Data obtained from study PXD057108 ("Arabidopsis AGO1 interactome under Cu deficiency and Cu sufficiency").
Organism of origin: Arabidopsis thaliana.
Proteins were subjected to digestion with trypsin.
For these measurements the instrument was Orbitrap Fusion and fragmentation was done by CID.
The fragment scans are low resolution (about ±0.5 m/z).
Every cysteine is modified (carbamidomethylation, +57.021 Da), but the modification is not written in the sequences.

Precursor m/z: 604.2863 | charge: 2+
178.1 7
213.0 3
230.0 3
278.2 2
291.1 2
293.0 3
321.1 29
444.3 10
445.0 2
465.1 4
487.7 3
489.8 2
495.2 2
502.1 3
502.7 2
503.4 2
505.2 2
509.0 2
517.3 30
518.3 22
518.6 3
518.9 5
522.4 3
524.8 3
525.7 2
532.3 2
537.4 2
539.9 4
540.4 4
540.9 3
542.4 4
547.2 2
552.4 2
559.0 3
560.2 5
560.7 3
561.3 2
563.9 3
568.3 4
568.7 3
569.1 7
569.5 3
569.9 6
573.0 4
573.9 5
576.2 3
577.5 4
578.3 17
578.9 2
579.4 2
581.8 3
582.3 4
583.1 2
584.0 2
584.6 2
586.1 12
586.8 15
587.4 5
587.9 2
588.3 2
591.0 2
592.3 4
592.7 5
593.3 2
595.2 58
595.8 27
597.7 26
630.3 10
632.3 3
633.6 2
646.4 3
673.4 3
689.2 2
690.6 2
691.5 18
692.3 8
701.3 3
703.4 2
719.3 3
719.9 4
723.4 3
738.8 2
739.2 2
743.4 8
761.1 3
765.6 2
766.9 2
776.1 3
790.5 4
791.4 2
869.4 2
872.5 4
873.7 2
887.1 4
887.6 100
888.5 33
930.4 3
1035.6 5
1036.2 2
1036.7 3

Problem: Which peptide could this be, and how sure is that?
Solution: CCPSALAAVMK, 0.95

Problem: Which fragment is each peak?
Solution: 278.2 y2, 632.3 y6, 703.4 y7, 790.5 y8, 887.6 y9, 444.3 y9^2, 321.1 b2, 505.2 b4, 576.2 b5, 689.2 b6, 930.4 b9, 293.0 a2, 595.2 prec-H2O^2, 791.4 y8 M+1, 888.5 y9 M+1

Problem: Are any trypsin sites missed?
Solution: Count: 0.

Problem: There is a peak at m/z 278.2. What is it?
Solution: The peak at m/z 278.2 belongs to y2, i.e. the last 2 residues (MK), charge 1+.

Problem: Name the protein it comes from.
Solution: Serine/threonine-protein kinase 52 (CBC2, Q9FGB1), residues 326 to 336.